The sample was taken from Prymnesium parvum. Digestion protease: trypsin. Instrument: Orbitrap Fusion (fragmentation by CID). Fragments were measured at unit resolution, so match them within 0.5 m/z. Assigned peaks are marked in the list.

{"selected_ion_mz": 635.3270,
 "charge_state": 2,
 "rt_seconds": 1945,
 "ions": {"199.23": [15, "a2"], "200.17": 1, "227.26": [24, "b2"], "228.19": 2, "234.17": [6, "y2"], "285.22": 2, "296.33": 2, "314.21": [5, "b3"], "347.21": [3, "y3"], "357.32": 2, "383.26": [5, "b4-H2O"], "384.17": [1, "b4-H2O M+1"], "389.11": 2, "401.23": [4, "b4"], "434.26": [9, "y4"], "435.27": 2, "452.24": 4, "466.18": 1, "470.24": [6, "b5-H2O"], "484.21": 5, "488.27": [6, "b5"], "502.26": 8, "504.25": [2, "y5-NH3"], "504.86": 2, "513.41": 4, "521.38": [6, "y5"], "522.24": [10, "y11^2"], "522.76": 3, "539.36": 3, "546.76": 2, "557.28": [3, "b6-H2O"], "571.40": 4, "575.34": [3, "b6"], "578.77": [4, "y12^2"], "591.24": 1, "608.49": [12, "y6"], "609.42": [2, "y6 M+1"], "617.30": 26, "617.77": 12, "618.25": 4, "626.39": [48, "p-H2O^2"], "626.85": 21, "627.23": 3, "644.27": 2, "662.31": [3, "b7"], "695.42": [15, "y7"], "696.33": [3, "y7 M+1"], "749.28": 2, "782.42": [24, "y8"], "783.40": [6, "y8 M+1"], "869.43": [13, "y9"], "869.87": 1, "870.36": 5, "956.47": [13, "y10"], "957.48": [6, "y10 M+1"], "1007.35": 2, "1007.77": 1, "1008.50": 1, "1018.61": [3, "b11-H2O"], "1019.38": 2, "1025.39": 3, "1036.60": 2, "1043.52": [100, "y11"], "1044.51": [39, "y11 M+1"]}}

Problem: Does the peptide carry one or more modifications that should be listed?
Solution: Negative.

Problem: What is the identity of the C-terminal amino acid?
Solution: Lysine, K.

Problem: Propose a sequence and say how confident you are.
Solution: LLSSSSSSSSLSK (99%)

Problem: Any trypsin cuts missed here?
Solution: There are none.

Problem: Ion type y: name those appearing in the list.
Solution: y2, y3, y4, y5, y6, y7, y8, y9, y10, y11 and y12.

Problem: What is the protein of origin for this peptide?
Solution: Uncharacterized protein (AB1Y20_020958, A0AB34JKX5), residues 29 to 41.

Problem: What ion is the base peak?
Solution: Ion y11 is the peak at m/z 1043.52: the last 11 residues (SSSSSSSSLSK), charge 1+.